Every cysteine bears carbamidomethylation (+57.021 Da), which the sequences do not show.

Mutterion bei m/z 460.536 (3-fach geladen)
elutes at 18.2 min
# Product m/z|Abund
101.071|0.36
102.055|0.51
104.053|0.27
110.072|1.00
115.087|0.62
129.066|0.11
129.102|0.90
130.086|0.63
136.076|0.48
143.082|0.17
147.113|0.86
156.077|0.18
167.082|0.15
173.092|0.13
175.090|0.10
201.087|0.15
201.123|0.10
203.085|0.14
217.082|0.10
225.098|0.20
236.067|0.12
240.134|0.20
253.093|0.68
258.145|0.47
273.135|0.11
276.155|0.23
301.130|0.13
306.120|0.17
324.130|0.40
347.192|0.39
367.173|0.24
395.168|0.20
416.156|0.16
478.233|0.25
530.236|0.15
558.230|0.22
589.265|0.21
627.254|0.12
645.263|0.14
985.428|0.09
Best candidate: AADHYSEQMAEK (0.99)
Chemical formula: C57H86N16O22S
Peak annotations: imm(Q) = 101.071 | imm(E) = 102.055 | imm(M) = 104.053 | imm(H) = 110.072 | a2+ = 115.087 | y1-H2O+ = 129.102 | y1-NH3+ = 130.086 | imm(Y) = 136.076 | b2+ = 143.082 | y1+ = 147.113 | internal-AE-CO = 173.092 | internal-MA-CO = 175.090 | internal-AE = 201.087 | internal-MA = 203.085 | internal-SE = 217.082 | internal-DH-CO = 225.098 | internal-DH = 253.093 | y2-H2O+ = 258.145 | internal-HY-CO = 273.135 | y2+ = 276.155 | internal-HY = 301.130 | internal-ADH = 324.130 | y3+ = 347.192 | a4+ = 367.173 | b4+ = 395.168 | internal-DHY = 416.156 | y4+ = 478.233 | a5+ = 530.236 | b5+ = 558.230 | y5-NH3+ = 589.265 | b6-H2O+ = 627.254 | b6+ = 645.263 | y8+ = 985.428

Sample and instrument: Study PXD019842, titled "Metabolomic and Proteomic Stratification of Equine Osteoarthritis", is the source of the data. The sample comes from Equus caballus. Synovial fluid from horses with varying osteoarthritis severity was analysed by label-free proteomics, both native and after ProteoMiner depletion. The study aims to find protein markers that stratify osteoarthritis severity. Sample conditions: material: synovial fluid; extract: ProteoMiner depleted. Protein digestion was performed with trypsin. The instrument was Q Exactive.